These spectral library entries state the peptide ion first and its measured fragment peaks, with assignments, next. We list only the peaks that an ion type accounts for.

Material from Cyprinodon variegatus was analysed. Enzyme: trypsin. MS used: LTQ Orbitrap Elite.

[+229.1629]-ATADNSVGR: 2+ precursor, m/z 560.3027
mz 112.087 ab 13 label immonium R-NH3
mz 158.093 ab 27 label y1-NH3
mz 175.119 ab 51 label y1
mz 215.114 ab 23 label y2-NH3
mz 230.170 ab 69 label cleaved tag
mz 232.140 ab 14 label y2
mz 273.213 ab 26 label a1
mz 288.119 ab 7 label int. TAD
mz 299.099 ab 5 label int. DNS-H2O
mz 301.208 ab 24 label b1
mz 314.183 ab 10 label y3-NH3
mz 317.110 ab 6 label int. DNS
mz 331.209 ab 11 label y3
mz 374.261 ab 7 label a2
mz 402.256 ab 19 label b2
mz 418.241 ab 13 label y4
mz 473.292 ab 21 label b3
mz 514.275 ab 4 label y5-H2O
mz 515.256 ab 12 label y5-NH3
mz 532.284 ab 82 label y5
mz 588.319 ab 78 label b4
mz 630.285 ab 6 label y6-NH3
mz 647.311 ab 11 label y6
mz 674.367 ab 5 label a5
mz 702.363 ab 55 label b5
mz 718.347 ab 13 label y7
mz 761.400 ab 24 label a6
mz 771.382 ab 13 label b6-H2O
mz 789.392 ab 40 label b6
mz 819.397 ab 21 label y8
mz 1119.594 ab 100 label prec
Confidence: very high, 99%

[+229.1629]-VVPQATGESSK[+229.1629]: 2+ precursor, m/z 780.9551
mz 198.124 ab 3 label int. PQ-CO
mz 226.119 ab 15 label int. PQ
mz 230.170 ab 99 label cleaved tag
mz 297.156 ab 8 label int. PQA
mz 301.244 ab 53 label a1
mz 329.239 ab 100 label b1
mz 376.276 ab 16 label y1
mz 396.225 ab 2 label int. VPQA
mz 398.204 ab 2 label int. PQAT
mz 400.313 ab 14 label a2
mz 428.307 ab 51 label b2
mz 463.308 ab 9 label y2
mz 550.340 ab 14 label y3
mz 584.266 ab 3 label int. PQATGE
mz 625.423 ab 3 label a4
mz 653.417 ab 7 label b4
mz 679.387 ab 7 label y4
mz 724.455 ab 4 label b5
mz 736.404 ab 20 label y5
mz 819.441 ab 3 label y6-H2O
mz 825.502 ab 2 label b6
mz 837.449 ab 21 label y6
mz 908.489 ab 19 label y7
mz 1011.561 ab 2 label b8
mz 1019.516 ab 5 label y8-NH3
mz 1036.545 ab 5 label y8
mz 1115.583 ab 3 label y9-H2O
mz 1133.599 ab 50 label y9
mz 1232.662 ab 5 label y10
mz 1560.896 ab 9 label prec
Confidence: very high, 99%

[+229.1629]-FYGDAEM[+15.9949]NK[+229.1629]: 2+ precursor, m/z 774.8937
mz 136.076 ab 4 label immonium Y
mz 230.170 ab 100 label cleaved tag
mz 349.244 ab 26 label a1
mz 359.250 ab 3 label y1-NH3
mz 376.276 ab 14 label y1
mz 377.239 ab 24 label b1
mz 490.318 ab 12 label y2
mz 512.307 ab 6 label a2
mz 540.303 ab 12 label b2
mz 573.357 ab 11 label y3-CH4SO
mz 702.400 ab 7 label y4-CH4SO
mz 712.350 ab 39 label b4
mz 783.388 ab 9 label b5
mz 884.433 ab 17 label a6
mz 912.429 ab 13 label b6
mz 945.485 ab 6 label y7-CH4SO
mz 1108.544 ab 13 label y8-CH4SO
Confidence: very high, 99%

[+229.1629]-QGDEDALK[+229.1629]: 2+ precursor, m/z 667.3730
mz 102.055 ab 7 label immonium E
mz 230.171 ab 100 label cleaved tag
mz 330.234 ab 22 label a1
mz 358.229 ab 20 label b1
mz 376.276 ab 52 label y1
mz 415.249 ab 4 label b2
mz 489.360 ab 15 label y2
mz 530.277 ab 27 label b3
mz 560.398 ab 27 label y3
mz 631.325 ab 5 label a4
mz 659.320 ab 9 label b4
mz 675.425 ab 8 label y4
mz 757.320 ab 4 label b5-NH3
mz 774.348 ab 60 label b5
mz 804.469 ab 13 label y5
mz 817.389 ab 9 label a6
mz 845.384 ab 23 label b6
mz 919.489 ab 5 label y6
mz 930.477 ab 6 label a7
mz 958.468 ab 8 label b7
mz 976.518 ab 16 label y7
mz 1333.737 ab 56 label prec
Confidence: very high, 99%

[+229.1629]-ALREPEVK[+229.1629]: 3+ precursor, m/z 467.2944
mz 102.055 ab 12 label immonium E
mz 112.087 ab 5 label immonium R-NH3
mz 230.170 ab 50 label cleaved tag
mz 301.208 ab 27 label b1
mz 376.276 ab 48 label y1
mz 386.297 ab 5 label a2
mz 414.292 ab 25 label b2
mz 475.345 ab 35 label y2
mz 542.399 ab 5 label a3
mz 553.366 ab 37 label b3-NH3
mz 570.392 ab 39 label b3
mz 586.382 ab 10 label y3-H2O
mz 604.387 ab 25 label y3
mz 671.437 ab 38 label a4
mz 682.409 ab 50 label b4-NH3
mz 699.441 ab 11 label b4
mz 701.440 ab 47 label y4
mz 830.479 ab 6 label y5
mz 897.531 ab 26 label a6
mz 908.502 ab 10 label b6-NH3
mz 925.529 ab 22 label b6
mz 1099.664 ab 9 label y7
mz 1399.869 ab 100 label prec
Confidence: very high, 99%